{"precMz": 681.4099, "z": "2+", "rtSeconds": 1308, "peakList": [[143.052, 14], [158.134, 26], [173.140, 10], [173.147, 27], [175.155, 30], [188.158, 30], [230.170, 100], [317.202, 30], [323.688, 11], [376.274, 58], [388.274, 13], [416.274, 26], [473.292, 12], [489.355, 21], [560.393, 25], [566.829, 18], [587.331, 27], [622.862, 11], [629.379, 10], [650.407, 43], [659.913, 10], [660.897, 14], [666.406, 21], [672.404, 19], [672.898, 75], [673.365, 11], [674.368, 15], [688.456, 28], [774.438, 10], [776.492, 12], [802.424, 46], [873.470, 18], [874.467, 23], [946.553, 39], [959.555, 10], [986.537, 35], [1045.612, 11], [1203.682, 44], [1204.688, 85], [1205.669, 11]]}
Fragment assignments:
  376.274 y1 +K(tmt)
  489.355 y2 +L
  560.393 y3 +A
  688.456 y4 +Q
  946.553 y7 +GNS
  1045.612 y8 +V
  317.202 b1 +(tmt)-S
  416.274 b2 +V
  473.292 b3 +G
  587.331 b4 +N
  674.368 b5 +S
  802.424 b6 +Q
  873.470 b7 +A
  986.537 b8 +L
  388.274 a2
  672.404 precursor-H2O++
  672.898 precursor-NH3++
  230.170 intact tag
Possible identities:
1. (tmt)-SVGNSQALK(tmt) | 0.99
Chemical formula: C53[13C]8H106N14[15N]2O18 | Explained intensity: 55% | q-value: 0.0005 | From protein: Uncharacterized protein (HaLaN_12981, A0A699Z4Q0) | Position in protein: 5-13 | Order not shown by the fragments: none

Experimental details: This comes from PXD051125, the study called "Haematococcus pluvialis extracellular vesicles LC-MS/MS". Sample conditions: organism: Haematococcus pluvialis; material: extracellular vesicles from culture medium; treatment: high light (350 µmol/m2/s) and sodium acetate (45 mM) stress; extract: exosome protein extraction kit, tryptic peptides; method: TMT labelling, HPLC fractionation, LC-MS/MS. Protease for the digest: trypsin.